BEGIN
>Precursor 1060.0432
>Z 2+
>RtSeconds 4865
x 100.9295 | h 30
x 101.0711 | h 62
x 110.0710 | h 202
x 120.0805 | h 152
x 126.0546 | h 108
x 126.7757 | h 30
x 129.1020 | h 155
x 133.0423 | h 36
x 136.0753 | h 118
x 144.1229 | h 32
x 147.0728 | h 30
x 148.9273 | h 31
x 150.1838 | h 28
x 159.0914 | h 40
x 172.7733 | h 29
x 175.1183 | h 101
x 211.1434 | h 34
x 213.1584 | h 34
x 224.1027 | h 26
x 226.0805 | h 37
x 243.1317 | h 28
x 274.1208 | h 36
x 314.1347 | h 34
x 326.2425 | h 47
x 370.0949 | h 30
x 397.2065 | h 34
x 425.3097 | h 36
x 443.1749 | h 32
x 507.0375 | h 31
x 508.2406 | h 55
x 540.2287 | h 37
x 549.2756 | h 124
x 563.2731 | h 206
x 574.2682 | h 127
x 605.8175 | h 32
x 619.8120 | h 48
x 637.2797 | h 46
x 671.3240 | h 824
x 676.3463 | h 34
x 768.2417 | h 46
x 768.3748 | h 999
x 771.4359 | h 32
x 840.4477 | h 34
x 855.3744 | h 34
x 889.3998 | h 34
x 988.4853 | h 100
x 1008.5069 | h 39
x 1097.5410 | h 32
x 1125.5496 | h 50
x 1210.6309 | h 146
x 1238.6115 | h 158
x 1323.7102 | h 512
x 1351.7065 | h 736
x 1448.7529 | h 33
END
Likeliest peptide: SGNTFRPEVHLLPPPSEEL
Est. probability: 90%
Modifications: none | Formula: C95H147N25O30 | Monoisotopic mass: 2118.0746 Da | Mass error: -1.3 ppm | Explained intensity: 76% | Backbone bonds with an ion: 7 of 18 | Precursor neutral mass: 2118.072 Da | Termini: one end was not made by the enzyme | Residues whose order the peaks leave open: S1-E8, P15-L19
Peak labels: 574.27 y5; 671.32 y6; 768.37 y7; 889.40 b8; 988.49 b9; 1125.55 b10; 563.27 b10^2+; 1238.61 b11; 619.81 b11^2+; 1351.71 b12; 676.35 b12^2+; 1448.75 b13; 243.13 y2-H2O; 1097.54 a10; 1210.63 a11; 1323.71 a12; 211.14 internal-LP; 314.13 internal-PSE; 443.17 internal-PSEE; 508.24 internal-PPPSE; 540.23 internal-PPSEE; 637.28 internal-PPPSEE; 110.07 immonium H; 120.08 immonium F

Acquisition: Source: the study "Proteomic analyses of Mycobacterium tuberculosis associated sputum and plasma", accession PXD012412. Species in the dataset: Mycobacterium tuberculosis and Homo sapiens. The sample: extract: FASP tryptic digest. Cleavage enzyme: trypsin. Setup: Q Exactive, HCD.